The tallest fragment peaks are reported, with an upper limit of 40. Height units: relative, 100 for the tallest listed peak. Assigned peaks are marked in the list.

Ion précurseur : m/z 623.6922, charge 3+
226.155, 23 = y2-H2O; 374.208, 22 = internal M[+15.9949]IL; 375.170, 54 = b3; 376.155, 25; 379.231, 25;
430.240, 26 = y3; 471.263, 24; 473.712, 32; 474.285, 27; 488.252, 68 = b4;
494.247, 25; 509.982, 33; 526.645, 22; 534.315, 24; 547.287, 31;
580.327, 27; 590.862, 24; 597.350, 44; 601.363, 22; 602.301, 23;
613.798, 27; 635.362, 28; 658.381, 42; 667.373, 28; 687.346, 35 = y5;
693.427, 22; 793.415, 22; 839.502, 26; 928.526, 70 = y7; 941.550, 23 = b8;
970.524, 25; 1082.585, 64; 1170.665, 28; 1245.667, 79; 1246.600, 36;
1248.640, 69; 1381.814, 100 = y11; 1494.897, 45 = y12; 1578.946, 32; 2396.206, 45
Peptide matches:
* LNM[+15.9949]ILVQILKQEWPK (90%)
Mods: oxidation on M3; Calculated monoisotopic mass: 1868.0594 Da; Error: -2.5 ppm; Share of listed intensity explained: 32%; Cleavages seen: 5 of 14; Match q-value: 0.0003; Protein's organism: Mus musculus; Precursor neutral mass: 1868.055 Da; Residues whose order the peaks leave open: L1-M3, L5-I8, L9-K10, Q11-E12, W13-K15

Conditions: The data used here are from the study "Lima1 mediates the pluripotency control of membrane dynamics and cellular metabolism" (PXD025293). Sample: Mus musculus. Proteins were proteolysed with trypsin. Spectrometer: timsTOF Pro. Peaks come from MaxQuant's processed lists, in which most multiply charged fragments are given as 1+.